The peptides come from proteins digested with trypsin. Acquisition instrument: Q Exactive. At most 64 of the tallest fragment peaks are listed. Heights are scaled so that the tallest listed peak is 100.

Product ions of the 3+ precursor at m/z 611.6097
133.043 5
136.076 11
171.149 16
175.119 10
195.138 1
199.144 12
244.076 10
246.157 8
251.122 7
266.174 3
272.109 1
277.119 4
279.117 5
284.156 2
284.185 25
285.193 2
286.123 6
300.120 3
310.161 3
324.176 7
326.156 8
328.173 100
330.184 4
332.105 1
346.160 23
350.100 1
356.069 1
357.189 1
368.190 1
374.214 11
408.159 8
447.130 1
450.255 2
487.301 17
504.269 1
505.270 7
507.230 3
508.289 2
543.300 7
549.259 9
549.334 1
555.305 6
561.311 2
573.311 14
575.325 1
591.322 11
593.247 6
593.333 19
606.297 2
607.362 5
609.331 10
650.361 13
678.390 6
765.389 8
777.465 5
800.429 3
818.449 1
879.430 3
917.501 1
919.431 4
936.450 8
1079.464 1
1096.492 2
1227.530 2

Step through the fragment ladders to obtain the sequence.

Charge 3+ and m/z 611.6097 put the neutral mass of the precursor at 1831.807 Da.

The y ladder begins at 19.018 (water plus a proton) and is read from the C-terminus:
y1 175.119: +156.101 = R
y2 246.157: +71.038 = A
y3 374.214: +128.057 = Q
y4 487.301: +113.087 = L/I
y5 650.361: +163.060 = Y
y6 765.389: +115.028 = D
y7 879.430: +114.041 = N
y8 936.450: +57.020 = G
y9 1096.492: +160.042 = C(+57.02)
y10 1227.530: +131.038 = M
Remainder from the last y ion to MH+: 605.28 = a gap of unknown composition

b series read N-terminus first; origin at a proton (1.007):
b2 199.144: +198.137 = maybe V + V
b3 330.184: +131.040 = M
b5 606.297: +276.113 = possibly E + F

Result: [198.137 Da]M[276.113 Da]MC[+57.0215]GNDYLQAR, incomplete where a mass is shown. L is written for L/I.

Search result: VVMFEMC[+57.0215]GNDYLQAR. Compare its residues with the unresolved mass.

198.137: VV, 198.137 by calculation
276.113: FE, 276.111 by calculation
Peptide mass: 1831.806 Da (calculated).

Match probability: 0.99
Ion assignments: Imm-C(cam) 133.043; Imm-Y 136.076; a2 171.149; y1 175.119; b2 199.144; y2 246.157; b3 330.184; internal C[+57.0215]GN 332.105; y3-NH3 357.189; y3 374.214; internal MFE 408.159; internal C[+57.0215]GND 447.130; y4 487.301; internal VMFE 507.230; b5 606.297; y5 650.361; y6 765.389; y7 879.430; y8-NH3 919.431; y8 936.450; y9-NH3 1079.464; y9 1096.492; y10 1227.530